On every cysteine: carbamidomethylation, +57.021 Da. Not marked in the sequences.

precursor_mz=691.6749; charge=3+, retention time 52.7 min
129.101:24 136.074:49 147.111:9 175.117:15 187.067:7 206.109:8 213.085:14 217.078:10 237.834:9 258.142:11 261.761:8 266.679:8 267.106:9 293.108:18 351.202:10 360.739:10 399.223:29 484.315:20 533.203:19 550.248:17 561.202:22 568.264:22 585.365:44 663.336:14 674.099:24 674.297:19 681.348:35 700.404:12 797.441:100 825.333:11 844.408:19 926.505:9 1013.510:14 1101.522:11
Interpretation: EHSTIIYESSEPDTPLVR
Estimated probability: 99%
Modified residues: none | Formula: C90H141N23O33 | Calculated mass: 2072.0062 Da | Precursor error: -1.6 ppm | Share of listed intensity explained: 65% | Backbone bonds with an ion: 9 of 17 | Neutral mass: 2072.003 Da
Peak assignments: 136.074 (Y immonium) | 175.117 (y1) | 213.085 (internal PD) | 217.078 (internal ES) | 267.106 (b2) | 293.108 (internal YE) | 399.223 (y7 2+) | 484.315 (y4) | 550.248 (b5-H2O) | 568.264 (b5) | 585.365 (y5) | 663.336 (b6-H2O) | 681.348 (b6) | 797.441 (y7) | 844.408 (b7) | 1013.510 (y9)

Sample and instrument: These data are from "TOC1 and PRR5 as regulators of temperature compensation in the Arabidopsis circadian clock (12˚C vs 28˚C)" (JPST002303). Organism: Arabidopsis thaliana. The peptides result from digestion with trypsin. The instrument in this experiment was Orbitrap Exploris 480; ions were fragmented by HCD.